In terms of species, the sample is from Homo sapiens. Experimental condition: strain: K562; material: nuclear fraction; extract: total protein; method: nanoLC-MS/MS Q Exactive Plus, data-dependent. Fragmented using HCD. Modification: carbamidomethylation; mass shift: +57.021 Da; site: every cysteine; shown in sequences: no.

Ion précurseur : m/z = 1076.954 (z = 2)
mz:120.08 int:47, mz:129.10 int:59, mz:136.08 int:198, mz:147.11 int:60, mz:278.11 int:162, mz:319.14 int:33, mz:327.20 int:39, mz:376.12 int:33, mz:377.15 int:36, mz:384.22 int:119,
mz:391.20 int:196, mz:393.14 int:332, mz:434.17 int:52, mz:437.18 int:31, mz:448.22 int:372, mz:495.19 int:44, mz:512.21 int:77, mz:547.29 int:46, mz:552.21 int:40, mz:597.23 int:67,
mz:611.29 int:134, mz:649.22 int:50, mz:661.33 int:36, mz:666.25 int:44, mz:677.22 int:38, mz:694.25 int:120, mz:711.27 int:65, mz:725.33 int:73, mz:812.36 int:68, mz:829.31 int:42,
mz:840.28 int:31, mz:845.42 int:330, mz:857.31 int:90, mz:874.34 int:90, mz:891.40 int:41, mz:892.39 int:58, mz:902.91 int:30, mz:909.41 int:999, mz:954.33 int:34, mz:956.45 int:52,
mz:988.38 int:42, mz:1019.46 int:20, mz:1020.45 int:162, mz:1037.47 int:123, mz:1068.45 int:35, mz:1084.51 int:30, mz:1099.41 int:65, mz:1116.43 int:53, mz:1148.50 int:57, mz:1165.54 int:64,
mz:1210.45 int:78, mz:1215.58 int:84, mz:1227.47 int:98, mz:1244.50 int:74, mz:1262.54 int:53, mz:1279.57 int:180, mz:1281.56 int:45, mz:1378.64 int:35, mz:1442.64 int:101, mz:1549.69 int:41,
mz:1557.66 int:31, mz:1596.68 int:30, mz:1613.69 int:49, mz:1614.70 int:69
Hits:
1. YNDFGNYNQQPSNYGPM[Oxidation]K (prob. 99%)
Explained intensity: 86%
Bonds covered: 14 of 17
Protein match: Heterogeneous nuclear ribonucleoproteins A2/B1 (HNRNPA2B1, P22626)
Species: Homo sapiens
Assignments:
mz:120.08 int:47 immonium F, mz:129.10 int:59 y1-H2O, mz:136.08 int:198 immonium Y, mz:147.11 int:60 y1, mz:278.11 int:162 b2, mz:319.14 int:33 int. FGN, mz:327.20 int:39 y3-CH4SO, mz:376.12 int:33 b3-NH3, mz:377.15 int:36 int. NDF, mz:384.22 int:119 y4-CH4SO,
mz:391.20 int:196 y3, mz:393.14 int:332 b3, mz:434.17 int:52 int. NDFG, mz:437.18 int:31 ?, mz:448.22 int:372 y4, mz:495.19 int:44 ?, mz:512.21 int:77 ?, mz:547.29 int:46 y5-CH4SO, mz:552.21 int:40 ?, mz:597.23 int:67 b5,
mz:611.29 int:134 y5, mz:649.22 int:50 ?, mz:661.33 int:36 y6-CH4SO, mz:666.25 int:44 ?, mz:677.22 int:38 ?, mz:694.25 int:120 b6-NH3, mz:711.27 int:65 b6, mz:725.33 int:73 y6, mz:812.36 int:68 y7, mz:829.31 int:42 ?,
mz:840.28 int:31 ?, mz:845.42 int:330 y8-CH4SO, mz:857.31 int:90 b7-NH3, mz:874.34 int:90 b7, mz:891.40 int:41 y8-H2O, mz:892.39 int:58 y8-NH3, mz:902.91 int:30 ?, mz:909.41 int:999 y8, mz:954.33 int:34 ?, mz:956.45 int:52 ?,
mz:988.38 int:42 b8, mz:1019.46 int:20 y9-H2O, mz:1020.45 int:162 y9-NH3, mz:1037.47 int:123 y9, mz:1068.45 int:35 parent-NH3^2, mz:1084.51 int:30 ?, mz:1099.41 int:65 b9-NH3, mz:1116.43 int:53 b9, mz:1148.50 int:57 y10-NH3, mz:1165.54 int:64 y10,
mz:1210.45 int:78 ?, mz:1215.58 int:84 y11-CH4SO, mz:1227.47 int:98 b10-NH3, mz:1244.50 int:74 b10, mz:1262.54 int:53 y11-NH3, mz:1279.57 int:180 y11, mz:1281.56 int:45 ?, mz:1378.64 int:35 y12-CH4SO, mz:1442.64 int:101 y12, mz:1549.69 int:41 ?,
mz:1557.66 int:31 ?, mz:1596.68 int:30 y14-NH3, mz:1613.69 int:49 ?, mz:1614.70 int:69 ?